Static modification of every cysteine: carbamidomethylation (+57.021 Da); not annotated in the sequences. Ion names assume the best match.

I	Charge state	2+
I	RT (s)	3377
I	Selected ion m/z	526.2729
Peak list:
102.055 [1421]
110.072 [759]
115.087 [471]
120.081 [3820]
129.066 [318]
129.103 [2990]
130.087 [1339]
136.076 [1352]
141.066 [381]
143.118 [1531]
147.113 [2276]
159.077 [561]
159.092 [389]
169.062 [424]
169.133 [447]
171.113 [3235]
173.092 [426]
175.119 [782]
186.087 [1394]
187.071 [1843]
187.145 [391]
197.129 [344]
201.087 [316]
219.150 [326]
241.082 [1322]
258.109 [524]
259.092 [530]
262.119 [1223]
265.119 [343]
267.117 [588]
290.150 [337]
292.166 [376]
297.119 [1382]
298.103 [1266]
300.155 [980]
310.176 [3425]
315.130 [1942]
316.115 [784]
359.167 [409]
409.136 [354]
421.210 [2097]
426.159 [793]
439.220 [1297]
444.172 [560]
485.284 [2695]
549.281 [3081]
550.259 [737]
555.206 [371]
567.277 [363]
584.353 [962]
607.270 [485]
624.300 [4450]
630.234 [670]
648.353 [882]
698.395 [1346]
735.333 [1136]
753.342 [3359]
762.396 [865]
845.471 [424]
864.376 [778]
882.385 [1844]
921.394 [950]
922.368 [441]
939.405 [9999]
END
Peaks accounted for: 175.119 is y1+ +R | 549.281 is y5+ | 648.353 is y6+ +V | 762.396 is y7+ +N | 290.150 is b3+ +AAF | 485.284 is y5-CH4SO+ | 584.353 is y6-CH4SO+ | 698.395 is y7-CH4SO+ | 115.087 is a2+ | 120.081 is immonium F
Best hit: AAFNVGAM[Oxidation]VR
Probability: 90%
PTMs: oxidation on M8
Monoisotopic mass: 1050.5280 Da
Precursor mass error: +3.0 ppm
Bond coverage: 4 of 9
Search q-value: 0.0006
Species: Helicobacter cinaedi
Observed mass: 1050.531 Da
Order not shown by the fragments: A1-F3, G6-V9

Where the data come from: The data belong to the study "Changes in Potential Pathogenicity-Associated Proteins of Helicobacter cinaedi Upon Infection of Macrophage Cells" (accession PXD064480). Source species: Helicobacter cinaedi CCUG 18818 = ATCC BAA-847. Recorded for this sample: strain: ATCC BAA-847. Protease used: trypsin. Instrument | Q Exactive HF.